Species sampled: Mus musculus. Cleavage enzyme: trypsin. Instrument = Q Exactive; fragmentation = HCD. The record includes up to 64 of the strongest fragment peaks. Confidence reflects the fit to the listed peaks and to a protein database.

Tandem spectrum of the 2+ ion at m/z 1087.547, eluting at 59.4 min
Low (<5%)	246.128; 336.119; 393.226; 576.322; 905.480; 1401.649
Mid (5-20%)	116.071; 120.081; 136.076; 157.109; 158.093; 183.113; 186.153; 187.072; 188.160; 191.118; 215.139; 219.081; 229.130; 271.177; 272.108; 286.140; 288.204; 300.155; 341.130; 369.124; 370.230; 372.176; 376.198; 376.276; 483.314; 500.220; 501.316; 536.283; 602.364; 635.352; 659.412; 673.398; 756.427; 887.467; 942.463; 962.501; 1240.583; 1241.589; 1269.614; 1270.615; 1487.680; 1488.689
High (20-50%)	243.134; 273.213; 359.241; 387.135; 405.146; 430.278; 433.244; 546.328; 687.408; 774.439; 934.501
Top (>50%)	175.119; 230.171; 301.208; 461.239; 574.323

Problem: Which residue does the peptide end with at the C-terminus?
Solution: The residue is arginine (R).

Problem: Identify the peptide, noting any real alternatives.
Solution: [TMT6plex]-AC[Carbamidomethyl]LISMGYDLGEVE[Methyl]FAR (90%)

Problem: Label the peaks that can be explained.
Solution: [(120.081, "imm F"), (136.076, "imm Y"), (157.109, "y1-H2O"), (158.093, "y1-NH3"), (175.119, "y1"), (187.072, "internal-GE"), (215.139, "internal-VE[Methyl]-CO"), (219.081, "internal-SM"), (229.130, "y2-NH3"), (230.171, "intact tag"), (243.134, "internal-VE[Methyl]"), (273.213, "a1"), (286.140, "internal-DLG"), (300.155, "internal-LGE"), (301.208, "b1"), (336.119, "internal-GYD"), (372.176, "internal-EVE[Methyl]"), (376.198, "y3-NH3"), (393.226, "y3"), (433.244, "a2"), (461.239, "b2"), (536.283, "y4"), (546.328, "a3"), (574.323, "b3"), (635.352, "y5"), (659.412, "a4"), (687.408, "b4"), (756.427, "b5-H2O"), (774.439, "b5"), (887.467, "b6-H2O"), (905.480, "b6"), (934.501, "y8"), (962.501, "b7"), (1240.583, "b9"), (1241.589, "b9 13C"), (1269.614, "y11"), (1270.615, "y11 13C"), (1487.680, "y13"), (1488.689, "y13 13C")]

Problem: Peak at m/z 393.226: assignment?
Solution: m/z 393.226 represents y3, namely the last 3 residues (FAR), charge 1+.

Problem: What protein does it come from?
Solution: Alpha-actinin-3 (Actn3, O88990), residues 786 to 802.

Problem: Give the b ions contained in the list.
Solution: b1, b2, b3, b4, b5, b6, b7 and b9.

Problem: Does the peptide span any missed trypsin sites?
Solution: There are none.